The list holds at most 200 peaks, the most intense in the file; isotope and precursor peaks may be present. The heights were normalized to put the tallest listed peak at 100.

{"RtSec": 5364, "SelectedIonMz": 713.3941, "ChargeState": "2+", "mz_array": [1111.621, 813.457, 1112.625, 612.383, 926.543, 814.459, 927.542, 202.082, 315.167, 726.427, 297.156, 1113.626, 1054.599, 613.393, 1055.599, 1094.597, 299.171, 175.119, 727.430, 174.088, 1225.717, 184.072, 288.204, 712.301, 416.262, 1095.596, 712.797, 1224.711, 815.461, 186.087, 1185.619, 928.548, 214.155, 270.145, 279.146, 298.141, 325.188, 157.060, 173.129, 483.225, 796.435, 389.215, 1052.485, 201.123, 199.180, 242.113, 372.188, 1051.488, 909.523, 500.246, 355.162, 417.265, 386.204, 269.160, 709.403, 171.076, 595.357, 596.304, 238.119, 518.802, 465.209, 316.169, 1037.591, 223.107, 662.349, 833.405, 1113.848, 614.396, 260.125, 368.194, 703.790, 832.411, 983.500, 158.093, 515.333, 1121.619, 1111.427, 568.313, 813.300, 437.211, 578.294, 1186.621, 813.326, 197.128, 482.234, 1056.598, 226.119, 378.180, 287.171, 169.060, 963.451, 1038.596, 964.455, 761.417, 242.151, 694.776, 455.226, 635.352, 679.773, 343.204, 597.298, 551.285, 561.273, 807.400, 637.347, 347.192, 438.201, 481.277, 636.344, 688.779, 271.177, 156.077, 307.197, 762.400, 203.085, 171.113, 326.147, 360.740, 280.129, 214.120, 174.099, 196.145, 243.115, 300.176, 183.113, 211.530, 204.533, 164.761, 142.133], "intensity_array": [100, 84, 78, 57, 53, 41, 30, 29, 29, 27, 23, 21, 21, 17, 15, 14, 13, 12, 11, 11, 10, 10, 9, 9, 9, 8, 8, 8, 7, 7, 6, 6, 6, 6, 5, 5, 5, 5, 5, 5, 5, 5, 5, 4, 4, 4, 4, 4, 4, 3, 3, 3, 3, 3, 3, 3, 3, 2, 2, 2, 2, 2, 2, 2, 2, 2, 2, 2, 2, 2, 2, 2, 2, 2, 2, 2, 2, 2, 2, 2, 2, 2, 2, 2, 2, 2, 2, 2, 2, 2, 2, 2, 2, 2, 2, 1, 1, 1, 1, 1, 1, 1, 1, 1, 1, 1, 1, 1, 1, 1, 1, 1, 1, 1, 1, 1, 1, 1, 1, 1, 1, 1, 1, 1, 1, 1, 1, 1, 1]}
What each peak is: 158.093 is y1-NH3; 171.113 is int(IG); 173.129 is int(SI-CO); 174.088 is a2; 175.119 is y1; 183.113 is int(SI-H2O); 184.072 is b2-H2O; 186.087 is int(GQ); 197.128 is int(PV); 201.123 is int(SI); 202.082 is b2; 203.085 is b2 isotope; 214.155 is int(QL-CO); 242.151 is int(QL); 271.177 is y2-NH3; 287.171 is a3; 288.204 is y2; 297.156 is b3-H2O; 298.141 is b3-NH3; 299.171 is int(IGQ); 300.176 is int(IGQ) isotope; 315.167 is b3; 316.169 is b3 isotope; 325.188 is int(PVQ); 355.162 is b4-NH3; 372.188 is b4; 386.204 is int(SIGQ); 416.262 is y3; 417.265 is y3 isotope; 482.234 is b5-H2O; 483.225 is b5-NH3; 500.246 is b5; 515.333 is y4; 518.802 is y9-H2O++; 595.357 is y5-NH3; 596.304 is b6-NH3; 612.383 is y5; 709.403 is y6-NH3; 726.427 is y6; 727.430 is y6 isotope; 796.435 is y7-NH3; 813.457 is y7; 814.459 is y7 isotope; 815.461 is y7 2nd isotope; 909.523 is y8-NH3; 926.543 is y8; 927.542 is y8 isotope; 928.548 is y8 2nd isotope; 1054.599 is y9; 1055.599 is y9 isotope; 1056.598 is y9 2nd isotope; 1094.597 is y10-NH3; 1095.596 is y10-NH3 isotope; 1111.621 is y10; 1112.625 is y10 isotope; 1113.626 is y10 2nd isotope; 1224.711 is y11; 1225.717 is y11 isotope
Possible peptides: {"NSIGQLSNPVQIR": "firm, 99%"}
Mods: none
Formula: C60H104N20O20
Intensity explained: 83%
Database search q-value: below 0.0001
Measured neutral mass: 1424.774 Da
Residues whose order the peaks leave open: N1-S2

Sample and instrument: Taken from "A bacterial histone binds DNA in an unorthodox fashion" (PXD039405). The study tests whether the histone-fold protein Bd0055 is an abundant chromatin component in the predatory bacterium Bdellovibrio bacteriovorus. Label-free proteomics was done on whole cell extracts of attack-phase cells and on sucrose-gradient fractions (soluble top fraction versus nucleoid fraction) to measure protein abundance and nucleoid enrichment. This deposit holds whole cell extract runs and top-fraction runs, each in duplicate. Cleavage enzyme: trypsin. Acquired with HCD fragmentation.